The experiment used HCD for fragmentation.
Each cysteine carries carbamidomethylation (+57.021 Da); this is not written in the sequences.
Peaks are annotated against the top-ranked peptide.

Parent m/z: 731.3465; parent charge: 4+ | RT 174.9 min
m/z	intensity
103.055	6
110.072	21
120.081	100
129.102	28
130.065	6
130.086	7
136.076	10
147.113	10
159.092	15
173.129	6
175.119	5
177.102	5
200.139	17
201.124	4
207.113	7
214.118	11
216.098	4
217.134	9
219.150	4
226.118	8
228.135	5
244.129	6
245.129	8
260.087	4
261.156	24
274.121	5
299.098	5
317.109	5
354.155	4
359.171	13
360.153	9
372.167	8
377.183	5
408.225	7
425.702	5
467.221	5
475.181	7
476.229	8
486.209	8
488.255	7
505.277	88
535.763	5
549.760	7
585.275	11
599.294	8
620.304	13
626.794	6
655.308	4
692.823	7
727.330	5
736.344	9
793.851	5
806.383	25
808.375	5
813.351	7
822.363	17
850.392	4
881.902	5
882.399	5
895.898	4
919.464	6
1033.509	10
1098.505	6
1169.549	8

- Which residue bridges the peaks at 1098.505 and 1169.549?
  The separation is 71.044, consistent with alanine (A) at residue mass 71.037.

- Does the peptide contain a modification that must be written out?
  No modification to report.

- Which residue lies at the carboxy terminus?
  Lysine (K).

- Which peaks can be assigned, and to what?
  147.113  y1
261.156  y2
408.225  y3
505.277  y4
620.304  y5
806.383  y6
919.464  y7
1033.509  y8
372.167  b3
486.209  b4
599.294  b5
850.392  b7
425.702  b7^2+
476.229  b8^2+
1098.505  b9
549.760  b9^2+
1169.549  b10
585.275  b10^2+
692.823  b13^2+
793.851  b15^2+
822.363  b16^2+
895.898  b17^2+
129.102  y1-H2O
130.086  y1-NH3
244.129  y2-NH3
488.255  y4-NH3
354.155  b3-H2O
467.221  b8-H2O^2+
626.794  b11-H2O^2+
655.308  b12-H2O^2+
727.330  b14-H2O^2+
813.351  b16-H2O^2+
207.113  a2
200.139  internal NI-CO
214.118  internal VN
216.098  internal NT
217.134  internal PF-CO
228.135  internal NI
245.129  internal PF
260.087  internal GSD
317.109  internal GGSD
359.171  internal PFN
360.153  internal DPF
377.183  internal FATG
110.072  imm. H
120.081  imm. F
159.092  imm. W

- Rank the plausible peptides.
  #1 SFHNIHNTFATGGSDGFVNIWDPFNK (prob. 0.99)

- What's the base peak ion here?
  Peak at m/z 120.081, assigned imm. F: the immonium ion of phenylalanine.

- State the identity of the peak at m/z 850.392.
  The peak at m/z 850.392 is the ion b7, which here means the first 7 residues (SFHNIHN), charge 1+.